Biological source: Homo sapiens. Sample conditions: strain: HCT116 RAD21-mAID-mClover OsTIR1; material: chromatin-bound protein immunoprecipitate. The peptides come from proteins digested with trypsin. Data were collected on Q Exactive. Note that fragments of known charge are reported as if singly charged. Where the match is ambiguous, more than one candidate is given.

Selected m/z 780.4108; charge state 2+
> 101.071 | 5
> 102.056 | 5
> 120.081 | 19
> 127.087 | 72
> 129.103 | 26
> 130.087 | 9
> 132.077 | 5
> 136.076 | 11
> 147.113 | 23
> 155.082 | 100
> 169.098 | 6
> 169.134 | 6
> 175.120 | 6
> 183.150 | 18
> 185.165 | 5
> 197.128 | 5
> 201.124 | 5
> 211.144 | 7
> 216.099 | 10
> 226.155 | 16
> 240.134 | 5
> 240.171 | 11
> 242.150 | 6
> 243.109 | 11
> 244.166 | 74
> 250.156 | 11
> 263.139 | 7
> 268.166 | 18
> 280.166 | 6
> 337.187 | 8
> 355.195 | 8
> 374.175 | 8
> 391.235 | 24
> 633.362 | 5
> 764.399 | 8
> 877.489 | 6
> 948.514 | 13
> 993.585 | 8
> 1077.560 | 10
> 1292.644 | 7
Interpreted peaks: y1 +K = 147.113, y2 +P = 244.166, y3 +F = 391.235, y5 +EL = 633.362, y6 +M = 764.399, y7 +L = 877.489, y8 +A = 948.514, y9 +E = 1077.560, y11 +SQ = 1292.644, b2 +GP = 155.082, b3 +L = 268.166, b4 +S = 355.195, y1-H2O = 129.103, y1-NH3 = 130.087, y2-H2O = 226.155, b3-H2O = 250.156, b4-H2O = 337.187, a2 = 127.087, a3 = 240.171, internal-PL-CO = 183.150, internal-LS = 201.124, internal-PL = 211.144, internal-SQ = 216.099, internal-LME = 374.175, imm Q = 101.071, imm E = 102.056, imm F = 120.081
Ranked matches:
1) GPLSQEALMELFPK (99%)
Calculated mass: 1558.8065 Da; Error: +0.3 ppm; Bonds covered: 11 of 13; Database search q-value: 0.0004; Residues whose order the peaks leave open: G1-P2, E10-L11